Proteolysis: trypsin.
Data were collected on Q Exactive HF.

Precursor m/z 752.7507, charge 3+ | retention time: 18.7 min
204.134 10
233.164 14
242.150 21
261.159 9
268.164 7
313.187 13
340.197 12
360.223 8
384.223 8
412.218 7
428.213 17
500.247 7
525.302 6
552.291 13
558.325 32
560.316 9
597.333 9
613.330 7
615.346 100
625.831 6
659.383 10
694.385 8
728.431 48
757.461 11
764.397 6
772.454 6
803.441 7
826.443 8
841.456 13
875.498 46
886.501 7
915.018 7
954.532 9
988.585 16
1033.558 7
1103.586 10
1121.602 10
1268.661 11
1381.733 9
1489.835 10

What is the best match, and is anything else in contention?
AGLADPNKPIGSFLFLGPTGVGK
Confidence in the match: secure, 99%
Runners-up: none close

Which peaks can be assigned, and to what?
204.13 = y2, 360.22 = y4, 558.33 = y6, 615.35 = y7, 728.43 = y8, 875.50 = y9, 988.59 = y10, 1489.84 = y15, 915.02 = y18++, 242.15 = b3, 313.19 = b4, 428.21 = b5, 1121.60 = b12, 1268.66 = b13, 1381.73 = b14, 597.33 = y7-H2O, 1103.59 = b12-H2O, 552.29 = b12-H2O++, 625.83 = b13-H2O++, 841.46 = b17-NH3++, 233.16 = internal FL-CO, 261.16 = internal FL, 268.16 = internal PIG, 340.20 = internal PNK, 412.22 = internal PTGVG

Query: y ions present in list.
y2, y4, y6, y7, y8, y9, y10, y15 and y18.

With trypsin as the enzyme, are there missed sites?
Zero missed sites.

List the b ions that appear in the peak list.
b3, b4, b5, b12, b13 and b14.